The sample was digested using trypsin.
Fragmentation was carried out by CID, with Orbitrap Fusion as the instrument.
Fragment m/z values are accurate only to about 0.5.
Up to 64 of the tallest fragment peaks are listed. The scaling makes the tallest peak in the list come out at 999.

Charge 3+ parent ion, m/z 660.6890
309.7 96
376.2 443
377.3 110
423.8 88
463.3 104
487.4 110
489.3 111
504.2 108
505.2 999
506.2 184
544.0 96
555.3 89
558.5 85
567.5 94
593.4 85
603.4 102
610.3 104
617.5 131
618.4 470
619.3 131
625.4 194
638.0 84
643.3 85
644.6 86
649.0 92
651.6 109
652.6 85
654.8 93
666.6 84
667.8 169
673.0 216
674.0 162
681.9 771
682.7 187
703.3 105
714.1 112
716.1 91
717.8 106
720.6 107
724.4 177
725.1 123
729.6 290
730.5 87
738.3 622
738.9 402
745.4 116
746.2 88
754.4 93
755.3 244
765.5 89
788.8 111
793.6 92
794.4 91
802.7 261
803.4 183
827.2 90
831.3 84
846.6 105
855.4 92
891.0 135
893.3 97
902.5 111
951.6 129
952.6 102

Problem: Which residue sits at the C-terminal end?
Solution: Residue: lysine (K).

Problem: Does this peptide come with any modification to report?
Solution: Yes, a TMT 6/10/11-plex tag on K16.

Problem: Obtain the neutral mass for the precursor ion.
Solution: Applying (m/z − 1.00728) × 3 yields 1979.045 Da.

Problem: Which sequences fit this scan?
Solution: AQDGSHPLSLQDLIEK[+229.1629]
Confidence: firm

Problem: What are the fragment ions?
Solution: 505.2: y2, 681.9: b13++, 738.3: b14++, 618.4: y3, 376.2: y1, 625.4: b12++, 506.2: y2 M+1, 891.0: y14++, 619.3: y3 M+1, 377.3: y1 M+1, 846.6: y5, 893.3: b9, 654.8: p-H2O+++, 644.6: y9++

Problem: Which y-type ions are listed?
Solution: y1, y2, y3, y5, y9 and y14.

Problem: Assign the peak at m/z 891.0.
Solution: The peak at m/z 891.0 belongs to y14++, i.e. the last 14 residues (DGSHPLSLQDLIEK), charge 2+.